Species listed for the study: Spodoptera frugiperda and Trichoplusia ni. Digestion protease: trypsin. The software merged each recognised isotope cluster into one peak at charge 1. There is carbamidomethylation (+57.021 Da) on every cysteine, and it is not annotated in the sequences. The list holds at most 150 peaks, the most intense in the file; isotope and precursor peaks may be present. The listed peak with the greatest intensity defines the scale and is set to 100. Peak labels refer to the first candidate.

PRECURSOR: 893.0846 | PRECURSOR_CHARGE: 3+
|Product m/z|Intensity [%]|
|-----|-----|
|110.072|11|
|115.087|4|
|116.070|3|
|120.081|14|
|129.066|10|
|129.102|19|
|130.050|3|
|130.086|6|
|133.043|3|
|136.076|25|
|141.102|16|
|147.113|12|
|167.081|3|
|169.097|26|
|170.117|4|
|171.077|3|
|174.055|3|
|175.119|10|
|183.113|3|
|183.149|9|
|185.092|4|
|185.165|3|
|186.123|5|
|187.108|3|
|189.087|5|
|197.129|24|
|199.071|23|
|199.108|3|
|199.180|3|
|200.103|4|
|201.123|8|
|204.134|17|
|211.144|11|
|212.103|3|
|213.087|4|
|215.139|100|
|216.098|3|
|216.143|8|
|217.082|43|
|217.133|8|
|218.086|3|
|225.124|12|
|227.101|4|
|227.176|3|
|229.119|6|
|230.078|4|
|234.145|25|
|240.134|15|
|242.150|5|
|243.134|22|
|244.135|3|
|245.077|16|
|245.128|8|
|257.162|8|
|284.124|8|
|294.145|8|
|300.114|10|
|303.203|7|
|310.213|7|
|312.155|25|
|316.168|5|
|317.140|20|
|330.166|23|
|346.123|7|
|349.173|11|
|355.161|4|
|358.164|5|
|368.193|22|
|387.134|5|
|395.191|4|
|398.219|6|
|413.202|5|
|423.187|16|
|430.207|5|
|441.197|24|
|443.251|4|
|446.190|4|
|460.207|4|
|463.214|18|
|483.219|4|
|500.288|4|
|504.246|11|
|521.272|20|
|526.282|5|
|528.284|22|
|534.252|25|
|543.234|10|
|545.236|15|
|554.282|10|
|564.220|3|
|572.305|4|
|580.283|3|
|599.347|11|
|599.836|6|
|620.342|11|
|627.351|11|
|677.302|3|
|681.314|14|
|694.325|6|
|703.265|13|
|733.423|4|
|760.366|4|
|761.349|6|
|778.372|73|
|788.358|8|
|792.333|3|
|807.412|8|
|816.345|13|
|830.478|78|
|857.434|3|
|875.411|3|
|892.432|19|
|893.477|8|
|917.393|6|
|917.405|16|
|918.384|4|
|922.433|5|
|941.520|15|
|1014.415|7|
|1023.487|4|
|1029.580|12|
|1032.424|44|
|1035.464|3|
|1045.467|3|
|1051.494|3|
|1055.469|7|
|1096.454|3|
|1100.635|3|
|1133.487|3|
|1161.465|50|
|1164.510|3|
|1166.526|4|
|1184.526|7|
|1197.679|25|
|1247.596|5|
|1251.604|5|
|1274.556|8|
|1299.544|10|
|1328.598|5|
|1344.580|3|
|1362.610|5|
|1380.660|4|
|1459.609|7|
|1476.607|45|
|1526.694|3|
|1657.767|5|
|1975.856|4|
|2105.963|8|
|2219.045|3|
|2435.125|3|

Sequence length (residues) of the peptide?
It has 23 residues.

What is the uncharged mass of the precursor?
With 1.00728 as the proton mass, (m/z − 1.00728) × 3 = 2676.232 Da.

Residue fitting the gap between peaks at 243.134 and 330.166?
Measured gap 87.032 versus residue mass 87.032: a match to serine (S).

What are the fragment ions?
y1 (147.113), y2 (234.145), y3 (349.173), y4 (463.214), y5 (534.252), y6 (681.314), y7 (778.372), y9 (1055.469), y10 (1184.526), y11 (1299.544), y18 (2105.963), y19 (2219.045), y21 (2435.125), b2 (243.134), b3 (330.166), y1-H2O (129.102), y1-NH3 (130.086), y4-NH3 (446.190), y7-H2O (760.366), y7-NH3 (761.349), y17-NH3 (1975.856), b2-H2O (225.124), b3-H2O (312.155), b4-H2O (441.197), b5-H2O (554.282), b11-H2O (1247.596), a2 (215.139), PFA internal (316.168), NPFA internal (430.207), LSEI internal (443.251), PFAND internal (545.236), immonium H (110.072), immonium F (120.081), immonium Y (136.076), a2 13C (216.143), b2 13C (244.135)

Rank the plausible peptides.
ELSEILQSNHNIDEYNPFANDSK
Confidence in the match: 0.99

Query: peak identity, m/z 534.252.
m/z 534.252 is assigned as y5, that is, the last 5 residues (ANDSK), charge 1+.

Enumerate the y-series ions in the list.
y1, y2, y3, y4, y5, y6, y7, y9, y10, y11, y18, y19 and y21.